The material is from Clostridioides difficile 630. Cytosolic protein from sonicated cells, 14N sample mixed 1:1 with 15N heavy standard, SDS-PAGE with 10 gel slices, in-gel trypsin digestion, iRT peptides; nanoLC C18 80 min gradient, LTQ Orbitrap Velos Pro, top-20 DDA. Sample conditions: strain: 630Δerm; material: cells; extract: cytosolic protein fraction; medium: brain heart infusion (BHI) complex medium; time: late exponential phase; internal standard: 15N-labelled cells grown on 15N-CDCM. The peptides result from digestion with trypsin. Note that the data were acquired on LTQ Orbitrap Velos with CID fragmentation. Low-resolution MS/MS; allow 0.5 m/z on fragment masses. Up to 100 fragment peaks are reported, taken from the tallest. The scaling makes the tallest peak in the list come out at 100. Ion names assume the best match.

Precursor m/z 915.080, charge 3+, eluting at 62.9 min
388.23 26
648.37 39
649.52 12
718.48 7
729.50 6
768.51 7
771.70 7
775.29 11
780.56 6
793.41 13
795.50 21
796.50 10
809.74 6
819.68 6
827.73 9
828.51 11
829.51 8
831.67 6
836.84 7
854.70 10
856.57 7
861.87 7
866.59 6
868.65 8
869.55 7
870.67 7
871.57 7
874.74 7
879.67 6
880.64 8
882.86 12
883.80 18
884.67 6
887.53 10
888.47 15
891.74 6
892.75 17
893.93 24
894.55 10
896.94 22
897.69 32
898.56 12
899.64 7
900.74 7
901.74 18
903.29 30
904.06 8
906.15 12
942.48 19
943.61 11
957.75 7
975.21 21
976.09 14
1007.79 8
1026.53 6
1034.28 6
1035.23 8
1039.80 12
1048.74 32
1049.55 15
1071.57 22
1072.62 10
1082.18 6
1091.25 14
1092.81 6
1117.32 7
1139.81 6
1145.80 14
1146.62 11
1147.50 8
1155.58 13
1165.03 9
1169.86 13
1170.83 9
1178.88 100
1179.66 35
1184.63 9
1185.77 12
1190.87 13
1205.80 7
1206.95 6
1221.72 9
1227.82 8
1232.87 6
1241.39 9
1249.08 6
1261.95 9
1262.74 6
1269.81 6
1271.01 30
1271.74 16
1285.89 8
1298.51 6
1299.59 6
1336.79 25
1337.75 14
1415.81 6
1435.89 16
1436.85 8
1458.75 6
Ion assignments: [(388.23, "y4"), (648.37, "y6"), (795.50, "y7"), (942.48, "y8"), (1071.57, "y9"), (1184.63, "y10"), (1091.25, "y18++"), (1190.87, "y20++"), (1241.39, "y21++"), (793.41, "b7"), (1458.75, "b12"), (780.56, "b13++"), (836.84, "b14++"), (901.74, "b15++"), (975.21, "b16++"), (1048.74, "b17++"), (1178.88, "b19++"), (775.29, "b7-H2O"), (649.52, "y6 isotope"), (796.50, "y7 isotope"), (943.61, "y8 isotope"), (1072.62, "y9 isotope")]
Peptide candidates: {"M(ox)DTAQTEKPNYYTLEM(ox)FPYPSGK": "99%"}
Modifications: oxidation on M1 and oxidation on M16
Formula: C122H179N27O41S2
Bonds covered: 11 of 22
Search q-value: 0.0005
Protein: Leucine--tRNA ligase (leuS, Q182K8)
Organism: Clostridioides difficile
Stretches of unproven order: M1-D2, A4-Q5, T6-E7, K8-Y12, P18-Y19, P20-K23